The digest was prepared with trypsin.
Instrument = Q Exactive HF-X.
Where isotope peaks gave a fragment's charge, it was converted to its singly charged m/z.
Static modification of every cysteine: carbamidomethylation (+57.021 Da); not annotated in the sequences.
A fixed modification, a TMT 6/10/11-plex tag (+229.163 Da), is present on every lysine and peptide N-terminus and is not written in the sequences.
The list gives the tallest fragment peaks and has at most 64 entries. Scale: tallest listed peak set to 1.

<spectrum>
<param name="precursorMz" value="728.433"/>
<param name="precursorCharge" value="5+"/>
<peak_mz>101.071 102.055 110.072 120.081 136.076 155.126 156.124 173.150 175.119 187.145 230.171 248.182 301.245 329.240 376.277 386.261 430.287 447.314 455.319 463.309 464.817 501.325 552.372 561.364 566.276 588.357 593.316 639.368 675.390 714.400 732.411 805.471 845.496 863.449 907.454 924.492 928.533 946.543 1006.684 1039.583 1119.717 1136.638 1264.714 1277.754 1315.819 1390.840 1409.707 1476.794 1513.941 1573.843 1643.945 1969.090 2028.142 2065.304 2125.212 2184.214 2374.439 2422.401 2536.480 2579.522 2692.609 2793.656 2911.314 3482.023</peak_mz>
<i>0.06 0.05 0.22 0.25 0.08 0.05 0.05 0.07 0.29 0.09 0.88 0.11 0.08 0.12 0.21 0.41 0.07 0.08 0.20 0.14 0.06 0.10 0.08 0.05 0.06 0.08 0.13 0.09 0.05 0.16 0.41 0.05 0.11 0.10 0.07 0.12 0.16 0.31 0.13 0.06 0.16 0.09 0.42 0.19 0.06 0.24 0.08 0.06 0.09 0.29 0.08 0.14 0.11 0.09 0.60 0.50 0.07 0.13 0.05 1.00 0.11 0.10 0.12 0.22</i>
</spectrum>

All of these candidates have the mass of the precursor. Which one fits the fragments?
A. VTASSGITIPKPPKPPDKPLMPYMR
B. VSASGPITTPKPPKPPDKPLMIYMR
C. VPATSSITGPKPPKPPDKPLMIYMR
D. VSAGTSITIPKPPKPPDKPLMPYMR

The answer is VTASSGITIPKPPKPPDKPLMPYMR, option A. b and y ion matches: 22 for A, 3 for B, 3 for C and 18 for D.

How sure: almost certain
Peak labels: y1 +R at 175.119 | y4 +PYM at 566.276 | y7 +PLM at 907.454 | y8 +K at 1264.714 | y10 +PD at 1476.794 | y11 +P at 1573.843 | y13 +PK at 2028.142 | y14 +P at 2125.212 | y16 +PK at 2579.522 | y17 +I at 2692.609 | y18 +T at 2793.656 | b1 +V at 329.240 | b2 +T at 430.287 | b3 +A at 501.325 | b4 +S at 588.357 | b5 +S at 675.390 | b6 +G at 732.411 | b7 +I at 845.496 | b8 +T at 946.543 | b11 +IPK at 1513.941 | b14 +PPK at 2065.304 | b17 +PPD at 2374.439 | b6-H2O at 714.400 | b8-H2O at 928.533 | a1 at 301.245 | PK internal at 455.319 | PKP internal at 552.372 | PKPPK internal at 1006.684 | imm(Y) at 136.076 | tag ion at 230.171